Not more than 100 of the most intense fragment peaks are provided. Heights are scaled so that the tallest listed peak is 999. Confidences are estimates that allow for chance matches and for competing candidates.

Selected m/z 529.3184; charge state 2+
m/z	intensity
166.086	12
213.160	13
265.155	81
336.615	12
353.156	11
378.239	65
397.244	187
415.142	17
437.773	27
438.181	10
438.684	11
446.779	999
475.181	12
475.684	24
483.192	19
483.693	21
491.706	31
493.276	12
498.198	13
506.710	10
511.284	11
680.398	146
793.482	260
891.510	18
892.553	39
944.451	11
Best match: QEVPIIIVF (confidence 90%)
PTMs: none
Theoretical neutral mass: 1056.6219 Da
Matched intensity: 29%
Backbone bonds with an ion: 3 of 8
Protein: DNA-directed RNA polymerase II subunit RPB2 (POLR2B, P30876)
Protein positions: 265-273
Taxon: Homo sapiens
Measured neutral mass: 1056.622 Da
Order not fixed by the main ion series: Q1-I6
Peak labels: 793.482 = b7; 680.398 = b6; 265.155 = y2; 378.239 = y3; 892.553 = b8; 166.086 = y1

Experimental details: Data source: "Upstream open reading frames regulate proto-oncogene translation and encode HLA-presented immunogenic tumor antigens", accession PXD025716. The sample analysed here came from Homo sapiens. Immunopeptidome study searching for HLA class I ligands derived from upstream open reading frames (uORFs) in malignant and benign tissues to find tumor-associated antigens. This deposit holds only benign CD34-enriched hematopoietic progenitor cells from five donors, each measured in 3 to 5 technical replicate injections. Experimental condition: material: CD34-enriched hematopoietic progenitor cells from mobilized blood; clinical group: benign (no hematological malignancy); extract: HLA class I peptides (W6/32 immunoaffinity); method: nano-LC-MS/MS, Orbitrap Fusion Lumos, CID, positive. Protease treatment was omitted before the peptides were measured. The data were collected using CID fragmentation.